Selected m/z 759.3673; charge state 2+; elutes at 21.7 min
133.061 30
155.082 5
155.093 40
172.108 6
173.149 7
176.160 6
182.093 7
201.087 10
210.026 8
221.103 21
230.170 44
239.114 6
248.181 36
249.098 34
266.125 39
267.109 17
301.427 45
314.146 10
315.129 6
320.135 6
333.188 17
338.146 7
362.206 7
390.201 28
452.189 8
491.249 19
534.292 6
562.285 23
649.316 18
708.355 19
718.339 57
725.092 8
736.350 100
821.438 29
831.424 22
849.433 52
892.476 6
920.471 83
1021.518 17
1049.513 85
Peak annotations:
- 133.06: y1 +N
- 390.20: b1 +(tmt)-C(cam)
- 491.25: b2 +T
- 562.29: b3 +A
- 649.32: b4 +S
- 736.35: b5 +S
- 849.43: b6 +L
- 920.47: b7 +A
- 1049.51: b8 +E
- 314.15: y3-H2O
- 315.13: y3-NH3
- 452.19: y4-NH3
- 718.34: b5-H2O
- 831.42: b6-H2O
- 362.21: a1
- 534.29: a3
- 708.36: a5
- 821.44: a6
- 892.48: a7
- 1021.52: a8
- 201.09: int AE
- 239.11: int EH-CO
- 249.10: int EH-H2O
- 266.13: int HQ
- 267.11: int EH
- 320.14: int AEH-H2O
- 338.15: int AEH
- 230.17: intact tag
Best hit: (tmt)-C(cam)TASSLAEHQAN
Conf.: 99%
Other contenders: nothing close
Monoisotopic mass: 1516.7143 Da | Explained intensity: 79% | Species: Mus musculus | Specificity: one end was not made by the enzyme

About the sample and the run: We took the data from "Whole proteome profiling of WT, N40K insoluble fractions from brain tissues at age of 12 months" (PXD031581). Sample from Mus musculus. Experimental condition: run type: fraction series; material: hippocampus; time: 12 months of age; extract: RIPA-insoluble fraction (8 M urea, 2% SDS); tmt mix: wild type and N40K transgenic; fraction: 25. Cleavage enzyme: trypsin. Fragmentation: HCD; instrument: Q Exactive HF.